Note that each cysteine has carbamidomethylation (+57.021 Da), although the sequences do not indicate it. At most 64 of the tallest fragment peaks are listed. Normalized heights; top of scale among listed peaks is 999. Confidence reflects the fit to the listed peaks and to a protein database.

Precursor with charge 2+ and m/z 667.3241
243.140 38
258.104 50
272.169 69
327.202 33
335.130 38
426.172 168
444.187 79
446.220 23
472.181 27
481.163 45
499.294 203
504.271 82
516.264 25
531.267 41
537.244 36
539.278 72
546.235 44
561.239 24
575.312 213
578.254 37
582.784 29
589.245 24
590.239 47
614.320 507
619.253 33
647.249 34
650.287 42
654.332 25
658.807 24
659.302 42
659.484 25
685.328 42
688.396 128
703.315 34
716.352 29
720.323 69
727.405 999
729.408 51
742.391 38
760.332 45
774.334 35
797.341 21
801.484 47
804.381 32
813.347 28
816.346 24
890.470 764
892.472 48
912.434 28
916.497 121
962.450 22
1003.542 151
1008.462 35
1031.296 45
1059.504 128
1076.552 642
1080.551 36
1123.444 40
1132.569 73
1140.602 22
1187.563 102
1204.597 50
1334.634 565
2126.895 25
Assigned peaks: 258.104 = b2; 272.169 = y2; 426.172 = b3-H2O; 444.187 = b3; 499.294 = y4; 578.254 = int WYLD; 589.245 = b4-H2O; 614.320 = y5; 658.807 = p-NH3^2; 703.315 = b5-NH3; 720.323 = b5; 727.405 = y6; 890.470 = y7; 1059.504 = y8-NH3; 1076.552 = y8; 1187.563 = y9-NH3; 1204.597 = y9
Sequence: EQWYLDLNPR
Estimated confidence: 99%
Other possibilities: n/a
Modified residues: none
Molecular formula: C61H88N16O18
Mass error: -9.4 ppm
Matched intensity: 59%
Cleavages seen: 7 of 9
Source protein: Thioredoxin-like protein (PDIGIT_LOCUS3544, A0A9W4XRW2)
Location: 46-55
Taxon: Periconia digitata
Order not shown by the fragments: L7-N8, P9-R10

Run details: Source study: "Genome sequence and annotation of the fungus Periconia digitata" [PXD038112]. The sample was sourced from Periconia digitata. Experimental condition: strain: Y3 (CNCM I-4278); material: mycelium. Protease: trypsin. The peptides were measured on timsTOF Pro.